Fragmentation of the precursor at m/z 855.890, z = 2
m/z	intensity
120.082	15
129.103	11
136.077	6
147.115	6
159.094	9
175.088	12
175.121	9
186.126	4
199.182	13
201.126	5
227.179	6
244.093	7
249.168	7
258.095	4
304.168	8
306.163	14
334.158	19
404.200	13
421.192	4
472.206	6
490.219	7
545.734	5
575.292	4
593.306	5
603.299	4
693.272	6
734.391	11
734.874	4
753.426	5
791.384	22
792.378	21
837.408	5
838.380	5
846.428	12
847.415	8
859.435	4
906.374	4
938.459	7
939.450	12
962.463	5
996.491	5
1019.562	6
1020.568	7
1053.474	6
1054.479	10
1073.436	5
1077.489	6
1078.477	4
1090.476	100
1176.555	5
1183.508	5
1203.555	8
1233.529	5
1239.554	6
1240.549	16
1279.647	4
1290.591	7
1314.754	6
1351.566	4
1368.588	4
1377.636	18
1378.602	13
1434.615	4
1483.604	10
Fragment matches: 175.121 is y1+ +R, 304.168 is y2+ +E, 693.272 is y5+ +C[Carbamidomethyl]ND, 906.374 is y7+ +NV, 1090.476 is y9+ +PS, 545.734 is y9++, 1203.555 is y10+ +L, 1290.591 is y11+ +S, 1377.636 is y12+ +S, 334.158 is b2+ +FW, 421.192 is b3+ +S, 1073.436 is y9-NH3+, 490.219 is b4-H2O+, 603.299 is b5-H2O+, 306.163 is a2+, 120.082 is Imm-F, 159.094 is Imm-W
Top candidate: FWSSLPSNVC[Carbamidomethyl]NDER
ID confidence: near certain
PTMs: carbamidomethylation on C10; Molecular formula: C73H107N21O25S; Monoisotopic mass: 1709.7468 Da; Intensity explained: 40%; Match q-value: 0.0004; Observed mass: 1709.765 Da; Stretches of unproven order: F1-W2, P6-S7, N8-V9, C10-D12

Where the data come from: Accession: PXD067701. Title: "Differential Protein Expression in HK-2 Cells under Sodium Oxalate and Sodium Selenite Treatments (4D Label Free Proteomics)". The sample derives from Homo sapiens. Human proximal tubular HK-2 cells were exposed to sodium oxalate (with sodium selenite also studied) to investigate oxalate-induced injury and ferroptosis by label-free proteomics. These runs hold untreated HK-2 cells and sodium oxalate-treated cells, three replicates each. Conditions of this sample: strain: HK-2; material: cells. The protein sample was treated with trypsin for digestion. How were the spectra acquired? On Q Exactive, using HCD.